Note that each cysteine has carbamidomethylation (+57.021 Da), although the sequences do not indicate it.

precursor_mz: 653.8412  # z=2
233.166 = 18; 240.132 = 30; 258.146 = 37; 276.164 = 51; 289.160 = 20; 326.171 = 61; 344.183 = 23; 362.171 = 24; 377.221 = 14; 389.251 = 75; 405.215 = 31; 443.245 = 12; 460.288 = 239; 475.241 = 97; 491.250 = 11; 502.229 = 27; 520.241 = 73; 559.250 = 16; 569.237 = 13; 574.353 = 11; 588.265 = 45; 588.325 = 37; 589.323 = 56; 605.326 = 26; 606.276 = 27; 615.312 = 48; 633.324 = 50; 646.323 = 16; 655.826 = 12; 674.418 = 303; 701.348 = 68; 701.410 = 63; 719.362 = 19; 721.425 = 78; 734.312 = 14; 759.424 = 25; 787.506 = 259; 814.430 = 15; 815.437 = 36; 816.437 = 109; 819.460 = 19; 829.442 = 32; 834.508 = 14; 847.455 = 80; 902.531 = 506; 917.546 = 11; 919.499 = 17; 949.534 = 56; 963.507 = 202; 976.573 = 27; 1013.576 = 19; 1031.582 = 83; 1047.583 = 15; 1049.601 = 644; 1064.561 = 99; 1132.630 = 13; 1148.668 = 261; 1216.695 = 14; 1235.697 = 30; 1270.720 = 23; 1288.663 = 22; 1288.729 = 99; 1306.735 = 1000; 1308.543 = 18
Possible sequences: {"EK[+86.0368]FDLIWNR": "fairly high"}
Mods: hydroxyisobutyrylation on K2; Monoisotopic mass: 1305.6717 Da; Precursor error: -3.0 ppm; Explained intensity: 16%; Protein: ATP synthase mitochondrial F1 complex assembly factor 1 (Atpaf1, Q811I0); Residues: 178-186; Precursor neutral mass: 1305.668 Da; Residues the ladder does not order: N8-R9
Annotation:
| m/z | ion |
|---|---|
| 289.160 | y(2) |
| 326.171 | b(2)-H2O |
| 344.183 | b(2) |
| 475.241 | y(3) |
| 491.250 | b(3) |
| 588.265 | b(4)-H2O |
| 588.325 | y(4) |
| 589.323 | y(8)²⁺ |
| 606.276 | b(4) |
| 701.348 | b(5)-H2O |
| 701.410 | y(5) |
| 719.362 | b(5) |
| 814.430 | b(6)-H2O |
| 816.437 | y(6) |
| 963.507 | y(7) |

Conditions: Sample from Mus musculus. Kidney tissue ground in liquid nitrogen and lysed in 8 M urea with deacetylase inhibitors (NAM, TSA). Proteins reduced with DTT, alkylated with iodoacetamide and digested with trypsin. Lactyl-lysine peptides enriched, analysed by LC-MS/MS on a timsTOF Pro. Sample conditions: material: kidney. Protease used: trypsin. Mass spectrometer used: timsTOF Pro. Processing: isotope clusters collapsed and converted to charge 1; other peaks left as measured.